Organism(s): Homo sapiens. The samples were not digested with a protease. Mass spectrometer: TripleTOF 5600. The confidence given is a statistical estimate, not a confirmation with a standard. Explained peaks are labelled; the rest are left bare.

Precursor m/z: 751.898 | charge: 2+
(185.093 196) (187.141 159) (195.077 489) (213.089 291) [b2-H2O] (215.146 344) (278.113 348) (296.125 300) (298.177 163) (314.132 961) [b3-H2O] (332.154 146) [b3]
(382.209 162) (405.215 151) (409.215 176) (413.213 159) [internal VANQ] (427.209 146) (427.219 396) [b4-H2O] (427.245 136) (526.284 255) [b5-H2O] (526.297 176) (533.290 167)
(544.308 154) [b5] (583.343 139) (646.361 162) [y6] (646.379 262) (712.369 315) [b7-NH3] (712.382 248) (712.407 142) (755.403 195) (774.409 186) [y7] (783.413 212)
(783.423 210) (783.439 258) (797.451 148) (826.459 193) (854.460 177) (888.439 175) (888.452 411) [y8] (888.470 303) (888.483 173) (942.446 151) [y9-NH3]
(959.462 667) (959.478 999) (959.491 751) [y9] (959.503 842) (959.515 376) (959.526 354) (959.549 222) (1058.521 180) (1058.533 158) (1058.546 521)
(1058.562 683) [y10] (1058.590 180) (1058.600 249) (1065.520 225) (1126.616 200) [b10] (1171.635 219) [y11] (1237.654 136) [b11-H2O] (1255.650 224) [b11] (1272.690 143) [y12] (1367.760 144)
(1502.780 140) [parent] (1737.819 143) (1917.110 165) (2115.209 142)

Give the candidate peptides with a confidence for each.
ETTLVANQLREAAS [very strong, 99%]

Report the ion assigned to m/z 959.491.
m/z: 959.491 | Ion: y9 | Description: the last 9 residues (ANQLREAAS), charge 1+

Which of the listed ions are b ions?
b3, b5, b10 and b11.

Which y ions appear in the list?
y6, y7, y8, y9, y10, y11 and y12.